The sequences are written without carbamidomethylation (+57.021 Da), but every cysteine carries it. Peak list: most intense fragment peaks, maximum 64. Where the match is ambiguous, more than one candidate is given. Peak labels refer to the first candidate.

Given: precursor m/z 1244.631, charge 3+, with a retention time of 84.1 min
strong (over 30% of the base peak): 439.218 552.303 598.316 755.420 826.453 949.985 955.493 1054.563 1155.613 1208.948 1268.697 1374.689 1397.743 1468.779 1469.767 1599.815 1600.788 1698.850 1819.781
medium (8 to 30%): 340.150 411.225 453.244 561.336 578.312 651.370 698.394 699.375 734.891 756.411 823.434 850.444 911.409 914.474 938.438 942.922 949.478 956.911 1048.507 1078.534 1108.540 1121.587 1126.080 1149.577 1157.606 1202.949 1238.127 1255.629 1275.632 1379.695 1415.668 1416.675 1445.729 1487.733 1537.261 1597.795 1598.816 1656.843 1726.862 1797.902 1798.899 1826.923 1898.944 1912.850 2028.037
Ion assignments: 561.336 is y5, 698.394 is y6, 755.420 is y7, 826.453 is y8, 955.493 is y9, 1054.563 is y10, 1155.613 is y11, 578.312 is y11++, 1268.697 is y12, 1397.743 is y13, 699.375 is y13++, 1468.779 is y14, 734.891 is y14++, 1726.862 is y16, 1797.902 is y17, 1238.127 is y24++, 1374.689 is y27++, 453.244 is internal-PQVQ, 1798.899 is y17 M+1
Sequence: [Carbamyl]-QVEVIVDTGAMAPGAPQVQAEEAELTVEAGHTATLR, probability 0.90
Modified residues: carbamylation on the N-terminus
Monoisotopic mass: 3730.8472 Da
Matched intensity: 42%
From protein: Basement membrane-specific heparan sulfate proteoglycan core protein (HSPG2, P98160)
Location: 3197-3232
Organism: Homo sapiens
Neutral mass: 3730.871 Da
Residues whose order the peaks leave open: Q1-G9, A10-A12, P13-Q19, T32-R36

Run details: The sample comes from Homo sapiens. Conditions of this sample: material: lung tissue; clinical group: lung adenocarcinoma tumor; method: nanoLC-MS/MS, Q Exactive Plus, data-dependent, label-free. The proteins underwent trypsin digestion. Fragmentation was carried out by HCD.